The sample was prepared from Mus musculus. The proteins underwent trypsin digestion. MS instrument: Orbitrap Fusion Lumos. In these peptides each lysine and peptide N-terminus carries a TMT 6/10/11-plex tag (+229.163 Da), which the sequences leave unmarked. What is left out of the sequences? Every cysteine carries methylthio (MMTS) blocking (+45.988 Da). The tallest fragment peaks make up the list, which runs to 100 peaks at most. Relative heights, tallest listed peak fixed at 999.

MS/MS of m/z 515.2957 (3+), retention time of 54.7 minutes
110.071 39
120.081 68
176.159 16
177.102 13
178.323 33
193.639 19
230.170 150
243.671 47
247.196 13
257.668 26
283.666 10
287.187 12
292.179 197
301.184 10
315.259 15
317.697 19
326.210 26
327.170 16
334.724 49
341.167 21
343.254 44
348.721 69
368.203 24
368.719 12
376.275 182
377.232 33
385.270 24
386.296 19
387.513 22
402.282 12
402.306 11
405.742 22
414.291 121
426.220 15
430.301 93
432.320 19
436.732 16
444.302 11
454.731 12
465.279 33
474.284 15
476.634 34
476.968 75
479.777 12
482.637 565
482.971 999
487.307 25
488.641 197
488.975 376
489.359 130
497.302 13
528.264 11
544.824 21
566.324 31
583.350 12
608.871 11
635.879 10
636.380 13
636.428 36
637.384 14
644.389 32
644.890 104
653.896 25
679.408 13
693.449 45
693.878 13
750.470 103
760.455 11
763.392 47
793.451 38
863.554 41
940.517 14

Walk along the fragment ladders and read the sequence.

Since the precursor at m/z 515.2957 has charge 3+, its neutral mass is 1542.865 Da.

y ladder as read from the C-terminus, with water plus a proton (19.018) as the base:
y1 376.275: +357.257 = K(+229.16)
y2 489.359: +113.084 = L/I
y3 636.428: +147.069 = F
y4 693.449: +57.021 = G
y5 750.470: +57.021 = G
y6 863.554: +113.084 = L/I
Delta mass, final y ion to intact peptide (MH+): 680.32 = a gap, left open

Partial sequence: [680.32]LGGFLK. Each L may be isoleucine.

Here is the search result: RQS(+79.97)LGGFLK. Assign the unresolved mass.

The gap of 680.32 is (+229.16)-RQS(+79.97), calculated 680.321.
Calculated mass 1542.869 Da; observed 1542.865 Da.

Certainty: secure
Assigned peaks:
| m/z | ion |
|---|---|
| 376.275 | y1 |
| 489.359 | y2 |
| 636.428 | y3 |
| 693.449 | y4 |
| 750.470 | y5 |
| 863.554 | y6 |
| 193.639 | b1 2+ |
| 257.668 | b2 2+ |
| 341.167 | b3 2+ |
| 426.220 | b5 2+ |
| 454.731 | b6 2+ |
| 528.264 | b7 2+ |
| 497.302 | b2-NH3 |
| 583.350 | b3-H3PO4 |
| 292.179 | b3-H3PO4 2+ |
| 348.721 | b4-H3PO4 2+ |
| 377.232 | b5-H3PO4 2+ |
| 405.742 | b6-H3PO4 2+ |
| 482.637 | precursor-H3PO4 3+ |
| 120.081 | imm. F |
| 230.170 | intact tag |